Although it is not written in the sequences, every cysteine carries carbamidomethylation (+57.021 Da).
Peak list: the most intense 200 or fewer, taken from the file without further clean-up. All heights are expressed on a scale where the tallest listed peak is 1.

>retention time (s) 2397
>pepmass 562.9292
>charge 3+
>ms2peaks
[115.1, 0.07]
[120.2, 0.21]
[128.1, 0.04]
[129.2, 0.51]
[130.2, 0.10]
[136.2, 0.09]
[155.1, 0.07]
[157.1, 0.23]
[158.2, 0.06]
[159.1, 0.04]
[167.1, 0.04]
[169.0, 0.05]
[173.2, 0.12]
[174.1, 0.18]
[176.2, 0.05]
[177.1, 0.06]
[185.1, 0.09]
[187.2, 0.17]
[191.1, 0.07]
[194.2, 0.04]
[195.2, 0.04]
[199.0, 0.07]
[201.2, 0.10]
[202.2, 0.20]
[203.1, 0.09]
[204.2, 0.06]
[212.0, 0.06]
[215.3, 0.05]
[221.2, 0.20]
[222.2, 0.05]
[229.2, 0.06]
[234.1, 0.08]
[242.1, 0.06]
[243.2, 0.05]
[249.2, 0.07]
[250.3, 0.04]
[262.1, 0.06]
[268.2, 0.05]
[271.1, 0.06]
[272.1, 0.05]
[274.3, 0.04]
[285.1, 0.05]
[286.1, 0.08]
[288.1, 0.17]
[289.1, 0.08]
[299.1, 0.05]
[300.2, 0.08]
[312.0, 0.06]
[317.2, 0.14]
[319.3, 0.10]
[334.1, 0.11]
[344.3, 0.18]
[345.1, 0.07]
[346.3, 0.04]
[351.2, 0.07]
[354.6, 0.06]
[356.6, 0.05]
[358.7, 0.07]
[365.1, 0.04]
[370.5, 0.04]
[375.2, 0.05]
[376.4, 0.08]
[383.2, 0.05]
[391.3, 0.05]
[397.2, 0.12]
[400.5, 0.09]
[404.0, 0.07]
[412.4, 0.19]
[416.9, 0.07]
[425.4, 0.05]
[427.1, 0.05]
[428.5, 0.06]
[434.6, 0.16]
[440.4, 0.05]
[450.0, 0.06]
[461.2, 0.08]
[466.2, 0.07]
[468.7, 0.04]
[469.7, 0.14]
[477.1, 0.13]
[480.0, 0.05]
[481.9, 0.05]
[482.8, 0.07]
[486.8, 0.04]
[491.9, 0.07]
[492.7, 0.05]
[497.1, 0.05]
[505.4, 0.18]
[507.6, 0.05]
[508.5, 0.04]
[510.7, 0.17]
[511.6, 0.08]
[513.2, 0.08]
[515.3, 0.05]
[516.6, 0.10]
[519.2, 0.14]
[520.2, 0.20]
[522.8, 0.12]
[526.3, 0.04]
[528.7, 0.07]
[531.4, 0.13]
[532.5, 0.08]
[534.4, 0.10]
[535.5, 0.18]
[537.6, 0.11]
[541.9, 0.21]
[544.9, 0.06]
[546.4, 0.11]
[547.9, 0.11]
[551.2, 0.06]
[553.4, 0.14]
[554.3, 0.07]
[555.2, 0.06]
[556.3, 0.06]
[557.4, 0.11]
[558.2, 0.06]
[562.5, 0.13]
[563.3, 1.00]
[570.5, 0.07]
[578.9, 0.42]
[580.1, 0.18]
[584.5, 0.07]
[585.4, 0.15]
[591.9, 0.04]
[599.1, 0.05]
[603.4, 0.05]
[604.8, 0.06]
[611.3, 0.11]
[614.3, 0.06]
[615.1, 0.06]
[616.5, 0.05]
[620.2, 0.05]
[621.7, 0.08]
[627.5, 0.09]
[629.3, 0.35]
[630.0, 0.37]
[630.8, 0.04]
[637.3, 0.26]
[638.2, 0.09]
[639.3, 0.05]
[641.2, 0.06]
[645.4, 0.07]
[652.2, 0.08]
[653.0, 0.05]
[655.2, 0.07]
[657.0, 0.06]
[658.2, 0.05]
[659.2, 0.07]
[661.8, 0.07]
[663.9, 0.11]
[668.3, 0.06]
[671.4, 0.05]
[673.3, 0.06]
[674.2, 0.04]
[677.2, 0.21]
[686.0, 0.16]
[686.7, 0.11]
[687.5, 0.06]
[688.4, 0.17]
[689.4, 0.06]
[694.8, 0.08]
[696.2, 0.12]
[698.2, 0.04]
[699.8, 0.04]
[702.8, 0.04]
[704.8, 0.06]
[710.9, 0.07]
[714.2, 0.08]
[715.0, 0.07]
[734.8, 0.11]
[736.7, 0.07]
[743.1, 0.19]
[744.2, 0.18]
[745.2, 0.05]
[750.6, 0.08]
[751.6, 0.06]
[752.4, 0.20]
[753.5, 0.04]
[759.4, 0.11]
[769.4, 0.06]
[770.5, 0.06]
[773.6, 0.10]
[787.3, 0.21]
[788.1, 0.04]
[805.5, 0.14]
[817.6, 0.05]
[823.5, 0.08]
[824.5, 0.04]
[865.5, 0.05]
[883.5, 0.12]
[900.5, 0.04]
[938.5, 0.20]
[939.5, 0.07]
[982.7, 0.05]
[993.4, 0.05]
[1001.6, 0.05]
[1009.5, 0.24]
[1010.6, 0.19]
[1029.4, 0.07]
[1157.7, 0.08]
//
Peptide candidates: {"NSDLTFADADYNRGK": "99%"}
Modified residues: none
Molecular formula: C71H107N21O27
Calculated monoisotopic mass: 1685.7645 Da
Share of listed intensity explained: 23%
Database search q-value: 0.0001
Source protein: Efflux transporter periplasmic adaptor subunit (BK022_05505, A0A1S1P8C5)
Position in protein: 129-143
Residues the ladder does not order: Y11-R13, G14-K15
Assignments: 129.2: y1-18, 578.9: y10(2+), 629.3: y11(2+), 637.3: y5, 1009.5: y9, 120.2: immonium F, 787.3: y14(2+), 938.5: y8, 752.4: y6, 202.2: b2, 1010.6: y9 iso1, 412.4: y7(2+), 174.1: a2, 505.4: y9(2+), 686.0: y12(2+), 317.2: b3, 469.7: y8(2+), 638.2: y5 iso1, 136.2: immonium Y, 939.5: y8 iso1, 204.2: y2, 375.2: b7(2+), 299.1: b3-18, 753.5: y6 iso1

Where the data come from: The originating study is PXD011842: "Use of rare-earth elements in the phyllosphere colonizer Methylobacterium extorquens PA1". Species: Methylorubrum extorquens PA1. Recorded for this sample: strain: PA1; material: bacterial cells; setting: in planta (Arabidopsis thaliana phyllosphere). Enzyme used for proteolysis: trypsin. Spectra were acquired by HCD fragmentation; the instrument was Orbitrap Fusion. Fragment masses are of low resolution, good to about 0.5 m/z.